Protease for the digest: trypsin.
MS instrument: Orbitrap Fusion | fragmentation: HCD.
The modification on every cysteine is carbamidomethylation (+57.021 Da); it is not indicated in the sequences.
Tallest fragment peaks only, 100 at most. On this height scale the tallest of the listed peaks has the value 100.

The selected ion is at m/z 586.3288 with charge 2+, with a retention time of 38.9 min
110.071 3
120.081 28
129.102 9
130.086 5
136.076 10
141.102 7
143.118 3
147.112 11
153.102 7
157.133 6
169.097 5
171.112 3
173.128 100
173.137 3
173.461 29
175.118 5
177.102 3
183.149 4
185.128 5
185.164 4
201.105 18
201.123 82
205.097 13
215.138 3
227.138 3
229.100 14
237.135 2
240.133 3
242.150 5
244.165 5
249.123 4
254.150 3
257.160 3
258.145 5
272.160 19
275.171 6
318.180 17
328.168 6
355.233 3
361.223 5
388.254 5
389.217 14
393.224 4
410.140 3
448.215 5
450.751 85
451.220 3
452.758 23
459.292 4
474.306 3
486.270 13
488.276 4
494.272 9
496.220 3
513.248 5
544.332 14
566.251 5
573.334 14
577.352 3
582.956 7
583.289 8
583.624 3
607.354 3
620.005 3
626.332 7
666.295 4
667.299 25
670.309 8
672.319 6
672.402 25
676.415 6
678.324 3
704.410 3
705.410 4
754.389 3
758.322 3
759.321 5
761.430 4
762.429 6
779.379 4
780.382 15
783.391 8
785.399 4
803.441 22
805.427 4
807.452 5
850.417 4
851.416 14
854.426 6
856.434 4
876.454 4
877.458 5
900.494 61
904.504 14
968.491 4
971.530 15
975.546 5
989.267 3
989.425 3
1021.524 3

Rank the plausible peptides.
SLAPMVNALQK (confidence 99%)

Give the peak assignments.
- y1-H2O, 129.102
- y1-NH3, 130.086
- internal AP-CO, 141.102
- y1, 147.112
- internal LA-CO, 157.133
- internal AP, 169.097
- a2, 173.128
- internal LA, 185.128
- internal PM-CO, 201.105
- b2, 201.123
- internal PM, 229.100
- internal LQ, 242.150
- a3, 244.165
- b3-H2O, 254.150
- y2-H2O, 257.160
- y2-NH3, 258.145
- b3, 272.160
- y2, 275.171
- internal PMV, 328.168
- y3, 388.254
- y8++, 450.751
- y4, 459.292
- y9++, 486.270
- internal PMVNA, 513.248
- y5, 573.334
- internal PMVNAL, 626.332
- y6, 672.402
- y7, 803.441
- y8, 900.494
- y9, 971.530

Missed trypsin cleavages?
Missed sites: 0.

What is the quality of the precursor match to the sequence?
Error 0.0 ppm vs. calculated m/z 586.3288.

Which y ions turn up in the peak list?
y1, y2, y3, y4, y5, y6, y7, y8 and y9.